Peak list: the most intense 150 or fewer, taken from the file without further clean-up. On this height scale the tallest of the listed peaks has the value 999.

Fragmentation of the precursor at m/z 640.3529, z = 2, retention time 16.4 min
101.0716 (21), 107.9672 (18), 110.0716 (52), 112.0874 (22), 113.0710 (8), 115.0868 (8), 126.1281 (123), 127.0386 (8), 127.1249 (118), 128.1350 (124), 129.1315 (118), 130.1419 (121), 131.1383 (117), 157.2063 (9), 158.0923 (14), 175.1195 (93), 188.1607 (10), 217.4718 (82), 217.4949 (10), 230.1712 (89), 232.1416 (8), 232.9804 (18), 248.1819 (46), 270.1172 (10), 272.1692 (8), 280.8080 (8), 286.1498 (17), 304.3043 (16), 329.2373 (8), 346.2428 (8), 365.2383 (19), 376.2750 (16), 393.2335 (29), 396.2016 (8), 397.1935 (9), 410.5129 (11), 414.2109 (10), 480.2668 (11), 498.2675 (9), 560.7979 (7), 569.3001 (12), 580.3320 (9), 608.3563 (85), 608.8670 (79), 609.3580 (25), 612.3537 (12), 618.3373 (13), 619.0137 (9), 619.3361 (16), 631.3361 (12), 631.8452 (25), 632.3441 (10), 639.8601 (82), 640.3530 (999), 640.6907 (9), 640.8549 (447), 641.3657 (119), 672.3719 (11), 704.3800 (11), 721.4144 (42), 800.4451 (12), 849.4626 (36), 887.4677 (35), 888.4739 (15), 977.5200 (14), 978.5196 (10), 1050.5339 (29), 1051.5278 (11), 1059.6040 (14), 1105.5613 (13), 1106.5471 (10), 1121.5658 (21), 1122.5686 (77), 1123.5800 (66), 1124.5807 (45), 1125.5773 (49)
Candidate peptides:
1. [+229.1629]-YSQLQQQR, 99%
Chemical formula: C52[13C]4H91N16[15N]O17
Precursor mass error: +2.3 ppm
Matched intensity: 70%
Cleavages seen: 7 of 7
Protein match: Hamartin (Tsc1, Q9Z136)
Location: 761-768
Measured neutral mass: 1278.691 Da
Order not fixed by the main ion series: none
Marked peaks: [(101.0716, "imm(Q)"), (112.0874, "imm(R-17)"), (126.1281, "reporter ion"), (127.1249, "reporter ion"), (128.1350, "reporter ion"), (129.1315, "reporter ion"), (130.1419, "reporter ion"), (131.1383, "reporter ion"), (158.0923, "y1-17"), (175.1195, "y1"), (230.1712, "tag ion"), (286.1498, "y2-17"), (365.2383, "a1"), (393.2335, "b1"), (414.2109, "y3-17"), (480.2668, "b2"), (498.2675, "int QLQQ"), (580.3320, "a3"), (631.3361, "p-18^2"), (631.8452, "p-17^2"), (632.3441, "p-17^2+i"), (640.3530, "p^2"), (640.8549, "p^2+i"), (672.3719, "y5"), (704.3800, "b4-17"), (721.4144, "b4"), (800.4451, "y6"), (849.4626, "b5"), (887.4677, "y7"), (888.4739, "y7+i"), (977.5200, "b6"), (978.5196, "b6+i")]

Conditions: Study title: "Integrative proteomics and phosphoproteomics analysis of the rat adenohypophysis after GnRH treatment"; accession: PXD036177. The specimen is from Rattus norvegicus. Sample conditions: material: adenohypophysis; multiplexed conditions: negative control and GnRH (gonadorelin) treated. Protein cleavage by trypsin. Spectra from Q Exactive HF, fragmentation method HCD.